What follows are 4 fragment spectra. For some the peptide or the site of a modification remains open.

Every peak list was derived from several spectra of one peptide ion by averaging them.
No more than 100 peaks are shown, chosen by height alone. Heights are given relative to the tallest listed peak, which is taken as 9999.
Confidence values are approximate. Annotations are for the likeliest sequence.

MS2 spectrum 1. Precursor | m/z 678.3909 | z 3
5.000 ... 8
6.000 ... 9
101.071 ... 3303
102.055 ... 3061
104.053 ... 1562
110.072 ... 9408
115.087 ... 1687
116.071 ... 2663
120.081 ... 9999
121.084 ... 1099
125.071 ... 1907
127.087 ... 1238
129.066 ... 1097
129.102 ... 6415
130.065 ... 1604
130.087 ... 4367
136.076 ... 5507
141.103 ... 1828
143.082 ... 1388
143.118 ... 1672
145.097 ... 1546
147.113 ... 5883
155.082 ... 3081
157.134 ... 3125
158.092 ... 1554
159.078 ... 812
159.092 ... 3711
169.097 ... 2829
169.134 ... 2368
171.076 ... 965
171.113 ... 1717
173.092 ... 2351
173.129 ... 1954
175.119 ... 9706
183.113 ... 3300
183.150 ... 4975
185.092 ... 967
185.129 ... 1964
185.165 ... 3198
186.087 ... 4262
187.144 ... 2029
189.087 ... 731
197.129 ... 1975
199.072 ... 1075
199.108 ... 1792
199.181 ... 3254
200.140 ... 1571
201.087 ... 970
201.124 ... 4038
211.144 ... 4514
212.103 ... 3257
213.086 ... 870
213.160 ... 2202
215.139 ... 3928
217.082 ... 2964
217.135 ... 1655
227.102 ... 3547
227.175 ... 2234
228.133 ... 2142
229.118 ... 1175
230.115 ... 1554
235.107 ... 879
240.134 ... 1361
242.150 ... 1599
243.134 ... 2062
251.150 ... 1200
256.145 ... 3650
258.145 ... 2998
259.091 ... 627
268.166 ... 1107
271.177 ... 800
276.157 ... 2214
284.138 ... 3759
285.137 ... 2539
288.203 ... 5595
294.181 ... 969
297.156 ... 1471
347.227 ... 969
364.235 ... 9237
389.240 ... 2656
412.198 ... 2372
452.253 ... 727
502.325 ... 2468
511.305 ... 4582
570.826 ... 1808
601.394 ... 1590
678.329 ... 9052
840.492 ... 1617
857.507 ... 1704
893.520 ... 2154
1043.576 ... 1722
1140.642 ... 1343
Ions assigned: 147.113 y1 +K | 276.157 y2 +E | 389.240 y3 +L | 502.325 y4 +L | 601.394 y5 +V | 857.507 y7 +QQ | 1140.642 y9 +PW | 570.826 y9 2+ | 227.175 b2 +LL | 364.235 b3 +H | 511.305 b4 +F | 893.520 b8 | 129.102 y1-H2O | 130.087 y1-NH3 | 258.145 y2-H2O | 840.492 y7-NH3 | 199.181 a2 | 412.198 int PWQ | 101.071 Q immonium | 102.055 E immonium | 110.072 H immonium | 120.081 F immonium | 159.092 W immonium | 121.084 F immonium isotope
Best hit: LLHFPITAPWQQVLLEK (high, 99%)
Modified residues: none
Elemental formula: C99H153N23O23

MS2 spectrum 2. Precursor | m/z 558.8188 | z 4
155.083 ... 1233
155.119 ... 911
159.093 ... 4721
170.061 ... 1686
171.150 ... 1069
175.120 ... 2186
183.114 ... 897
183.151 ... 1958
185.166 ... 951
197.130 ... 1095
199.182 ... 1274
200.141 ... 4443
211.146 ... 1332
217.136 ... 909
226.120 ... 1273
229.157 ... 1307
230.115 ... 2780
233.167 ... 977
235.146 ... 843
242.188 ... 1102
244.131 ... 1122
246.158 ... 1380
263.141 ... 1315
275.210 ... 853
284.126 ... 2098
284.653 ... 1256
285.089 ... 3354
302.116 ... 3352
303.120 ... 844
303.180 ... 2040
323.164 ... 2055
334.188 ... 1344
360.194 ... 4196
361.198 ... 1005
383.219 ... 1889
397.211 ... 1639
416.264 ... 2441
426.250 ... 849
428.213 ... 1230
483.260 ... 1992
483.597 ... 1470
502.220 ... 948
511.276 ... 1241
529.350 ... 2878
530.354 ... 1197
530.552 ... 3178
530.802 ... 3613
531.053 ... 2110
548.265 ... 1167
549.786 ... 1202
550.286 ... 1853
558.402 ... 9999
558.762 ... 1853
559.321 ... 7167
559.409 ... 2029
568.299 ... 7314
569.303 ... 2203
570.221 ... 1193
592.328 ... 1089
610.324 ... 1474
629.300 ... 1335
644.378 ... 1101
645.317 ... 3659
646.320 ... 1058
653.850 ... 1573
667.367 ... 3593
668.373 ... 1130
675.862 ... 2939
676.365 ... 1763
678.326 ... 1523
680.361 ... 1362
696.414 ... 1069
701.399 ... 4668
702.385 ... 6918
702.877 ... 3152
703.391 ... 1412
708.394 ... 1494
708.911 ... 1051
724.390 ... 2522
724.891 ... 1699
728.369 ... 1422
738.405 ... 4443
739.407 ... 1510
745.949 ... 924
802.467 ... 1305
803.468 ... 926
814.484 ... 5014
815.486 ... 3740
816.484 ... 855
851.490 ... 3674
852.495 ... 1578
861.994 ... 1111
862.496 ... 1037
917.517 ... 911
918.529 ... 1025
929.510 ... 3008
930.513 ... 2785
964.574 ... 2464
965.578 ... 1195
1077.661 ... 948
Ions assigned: 175.120 y1 +R | 246.158 y2 +A | 383.219 y3 +H | 511.276 y4 +Q | 568.299 y5 +G | 284.653 y5 2+ | 667.367 y6 +V | 334.188 y6 2+ | 738.405 y7 +A | 851.490 y8 +L | 426.250 y8 2+ | 964.574 y9 +I | 1077.661 y10 +I | 696.414 y13 2+ +ADK | 745.949 y14 2+ +V | 861.994 y16 2+ +TM | 918.529 y17 2+ +L | 530.552 y20 4+ +PGE | 211.146 b2 +LP | 397.211 b4 +GE | 802.467 y15-H2O 2+ | 183.151 a2 | 284.126 int PGE | 629.300 int PGELTM | 530.802 y20 4+ isotope | 531.053 y20 4+ 2nd isotope | 569.303 y5 isotope | 668.373 y6 isotope | 739.407 y7 isotope | 852.495 y8 isotope | 862.496 y16 2+ isotope | 965.578 y9 isotope
Best hit: LPGELTMVADKIILAVGQHAR (high, 99%)
Modified residues: none
Elemental formula: C99H170N28O28S

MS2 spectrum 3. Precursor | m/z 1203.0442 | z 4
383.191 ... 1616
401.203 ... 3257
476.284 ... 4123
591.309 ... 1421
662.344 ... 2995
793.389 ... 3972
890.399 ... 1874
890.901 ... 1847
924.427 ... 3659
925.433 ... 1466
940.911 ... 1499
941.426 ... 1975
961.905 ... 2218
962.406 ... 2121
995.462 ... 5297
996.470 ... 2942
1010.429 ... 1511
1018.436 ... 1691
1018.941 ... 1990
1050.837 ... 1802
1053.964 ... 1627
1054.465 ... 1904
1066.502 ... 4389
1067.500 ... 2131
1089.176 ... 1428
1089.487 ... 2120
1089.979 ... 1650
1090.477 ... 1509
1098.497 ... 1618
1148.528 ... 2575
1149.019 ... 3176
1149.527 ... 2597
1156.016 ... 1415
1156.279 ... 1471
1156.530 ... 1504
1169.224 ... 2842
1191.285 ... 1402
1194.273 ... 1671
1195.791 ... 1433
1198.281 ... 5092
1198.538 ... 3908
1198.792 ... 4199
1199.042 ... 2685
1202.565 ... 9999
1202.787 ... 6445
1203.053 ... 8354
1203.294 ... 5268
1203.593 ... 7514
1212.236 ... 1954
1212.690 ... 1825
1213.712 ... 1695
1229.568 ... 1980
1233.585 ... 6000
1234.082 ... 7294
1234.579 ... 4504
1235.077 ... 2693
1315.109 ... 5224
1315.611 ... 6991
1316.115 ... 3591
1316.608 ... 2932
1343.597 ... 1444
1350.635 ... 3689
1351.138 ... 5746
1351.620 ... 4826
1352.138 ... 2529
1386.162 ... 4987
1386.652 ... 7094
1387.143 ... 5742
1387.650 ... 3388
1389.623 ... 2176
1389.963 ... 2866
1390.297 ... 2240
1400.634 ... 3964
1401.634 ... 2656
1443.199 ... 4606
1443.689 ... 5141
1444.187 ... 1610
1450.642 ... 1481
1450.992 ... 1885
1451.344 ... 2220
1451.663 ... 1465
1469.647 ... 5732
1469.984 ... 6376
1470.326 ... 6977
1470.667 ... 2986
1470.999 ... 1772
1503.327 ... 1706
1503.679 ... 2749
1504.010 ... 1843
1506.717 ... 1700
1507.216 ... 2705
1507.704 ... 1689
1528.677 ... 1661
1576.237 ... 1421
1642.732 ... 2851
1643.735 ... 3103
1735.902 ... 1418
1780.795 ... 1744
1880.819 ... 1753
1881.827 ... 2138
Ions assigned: 476.284 y4 | 591.309 y5 +D | 662.344 y6 +A | 793.389 y7 +M | 924.427 y8 +M | 995.462 y9 +A | 1066.502 y10 +A | 1229.568 y11 +Y | 1343.597 y12 +N | 1400.634 y13 +G | 1528.677 y14 +Q | 1642.732 y15 +N | 890.399 y16 2+ +H | 1880.819 y17 +T | 940.911 y17 2+ | 1148.528 y21 2+ | 1089.487 y20-NH3 2+ | 1010.429 b19-H2O 2+ | 1198.538 p-H2O 4+ | 1203.053 p 4+ | 401.203 int ADTI | 890.901 y16 2+ isotope | 925.433 y8 isotope | 941.426 y17 2+ isotope | 996.470 y9 isotope | 1067.500 y10 isotope | 1089.979 y20-NH3 2+ isotope | 1090.477 y20-NH3 2+ 2nd isotope | 1149.019 y21 2+ isotope | 1149.527 y21 2+ 2nd isotope | 1198.792 p-H2O 4+ isotope | 1199.042 p-H2O 4+ 2nd isotope | 1203.294 p 4+ isotope | 1401.634 y13 isotope | 1643.735 y15 isotope | 1881.827 y17 isotope
Best hit: LTGC(+57.02)N(+0.98)PGWGC(+57.02)EGAINHQLAAYELTNTVTHNQGNYAAMMADTISR (low, 40%); LTGC(+57.02)NPGWGC(+57.02)EGAIN(+0.98)HQLAAYELTNTVTHNQGNYAAMMADTISR (very low, 35%); LTGC(+57.02)NPGWGC(+57.02)EGAINHQLAAYELTN(+0.98)TVTHNQGNYAAMMADTISR (very low, 15%)

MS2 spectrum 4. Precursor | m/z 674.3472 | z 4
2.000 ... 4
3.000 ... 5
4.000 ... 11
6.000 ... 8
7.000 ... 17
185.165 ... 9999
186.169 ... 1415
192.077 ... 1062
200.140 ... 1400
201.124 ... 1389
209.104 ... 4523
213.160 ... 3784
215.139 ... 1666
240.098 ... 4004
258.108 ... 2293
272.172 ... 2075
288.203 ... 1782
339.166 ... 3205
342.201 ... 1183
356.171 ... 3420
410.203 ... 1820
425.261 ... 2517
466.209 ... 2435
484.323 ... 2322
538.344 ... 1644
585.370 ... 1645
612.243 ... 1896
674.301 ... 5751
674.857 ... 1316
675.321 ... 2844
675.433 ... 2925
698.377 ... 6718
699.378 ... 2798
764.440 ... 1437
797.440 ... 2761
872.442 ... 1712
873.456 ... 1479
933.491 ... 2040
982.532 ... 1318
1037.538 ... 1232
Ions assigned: 288.203 y2 +LR | 425.261 y3 +H | 538.344 y4 +L | 698.377 y5 +C(+57.02) | 797.440 y6 +V | 982.532 y8 +NA | 213.160 b2 +LV | 342.201 b3 +E | 185.165 a2 | 240.098 int EQ-H2O | 258.108 int EQ | 186.169 a2 isotope | 699.378 y5 isotope
Best hit: LVEQVALNAWKEESDNAVC(+57.02)LHLR (fairly high, 90%)
Modified residues: carbamidomethylation on C19
Elemental formula: C117H188N34O37S

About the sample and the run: Source organism: Escherichia coli. Fragmentation technique: HCD.